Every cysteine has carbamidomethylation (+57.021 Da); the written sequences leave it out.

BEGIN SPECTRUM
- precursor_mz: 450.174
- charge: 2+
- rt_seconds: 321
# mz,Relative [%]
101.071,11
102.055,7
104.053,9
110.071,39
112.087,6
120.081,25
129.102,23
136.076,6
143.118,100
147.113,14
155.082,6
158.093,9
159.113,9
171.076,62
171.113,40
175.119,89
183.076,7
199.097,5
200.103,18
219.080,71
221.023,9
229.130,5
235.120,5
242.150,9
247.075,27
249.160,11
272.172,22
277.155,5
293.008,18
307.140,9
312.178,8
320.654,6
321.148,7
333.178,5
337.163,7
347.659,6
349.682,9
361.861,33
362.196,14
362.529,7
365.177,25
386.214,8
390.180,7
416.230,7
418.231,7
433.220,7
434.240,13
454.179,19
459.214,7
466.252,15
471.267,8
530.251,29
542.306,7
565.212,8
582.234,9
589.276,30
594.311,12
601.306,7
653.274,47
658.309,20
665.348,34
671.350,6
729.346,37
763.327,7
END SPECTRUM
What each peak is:
  147.113 y1
  307.140 y2
  454.179 y3
  582.234 y4
  653.274 y5
  247.075 b2
  129.102 y1-H2O
  390.180 y3-CH4SO
  565.212 y4-NH3
  589.276 y5-CH4SO
  219.080 a2
  101.071 imm(Q)
  104.053 imm(M)
Peptide call: DMAQM[Oxidation]CK (99%)
Formula: C33H58N10O13S3 | Share of listed intensity explained: 25% | Precursor neutral mass: 898.333 Da | Residues whose order the peaks leave open: D1-M2

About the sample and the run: The proteins underwent trypsin digestion. For these measurements the instrument was Orbitrap Exploris 480 and fragmentation was done by HCD.